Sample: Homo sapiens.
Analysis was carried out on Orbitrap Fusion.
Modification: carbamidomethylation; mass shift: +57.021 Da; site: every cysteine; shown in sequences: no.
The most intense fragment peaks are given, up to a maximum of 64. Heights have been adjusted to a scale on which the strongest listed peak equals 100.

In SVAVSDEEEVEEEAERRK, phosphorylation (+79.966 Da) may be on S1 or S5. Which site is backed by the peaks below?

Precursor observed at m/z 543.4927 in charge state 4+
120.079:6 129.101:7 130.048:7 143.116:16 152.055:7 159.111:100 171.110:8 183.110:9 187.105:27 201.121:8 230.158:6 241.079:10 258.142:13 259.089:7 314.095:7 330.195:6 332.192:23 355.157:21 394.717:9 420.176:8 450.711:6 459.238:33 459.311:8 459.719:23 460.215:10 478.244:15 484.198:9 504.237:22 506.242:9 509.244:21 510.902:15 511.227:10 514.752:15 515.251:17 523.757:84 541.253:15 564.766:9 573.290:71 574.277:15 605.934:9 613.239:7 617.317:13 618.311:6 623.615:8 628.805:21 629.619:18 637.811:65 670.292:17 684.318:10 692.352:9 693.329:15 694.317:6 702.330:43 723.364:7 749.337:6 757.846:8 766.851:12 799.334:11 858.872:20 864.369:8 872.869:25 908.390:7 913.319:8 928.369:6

A modification at S5 accounts for b2 at 187.105 and b3 at 258.142, whereas one at S1 does not. The location is S5: SVAVS[Phospho]DEEEVEEEAERRK.

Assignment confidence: 99%
Annotated peaks:
m/z 159.111: a2
m/z 523.757: y8++
m/z 573.290: y9++
m/z 637.811: y10++
m/z 702.330: y11++
m/z 459.238: y7++
m/z 187.105: b2
m/z 628.805: y10-H2O++
m/z 858.872: y14-H3PO4++
m/z 515.251: y8-H2O++ M+1
m/z 670.292: b7-H3PO4
m/z 143.116: int. VA-CO
m/z 514.752: y8-H2O++
m/z 693.329: y11-H2O++
m/z 541.253: b6-H3PO4
m/z 258.142: b3
m/z 766.851: y12++
m/z 799.334: b8-H3PO4
m/z 241.079: int. EE-H2O
m/z 394.717: y6++
m/z 757.846: y12-H2O++
m/z 459.311: y3
m/z 171.110: int. VA
m/z 259.089: int. EE
m/z 129.101: y1-H2O
m/z 928.369: b9-H3PO4
m/z 230.158: y3++
m/z 330.195: y5++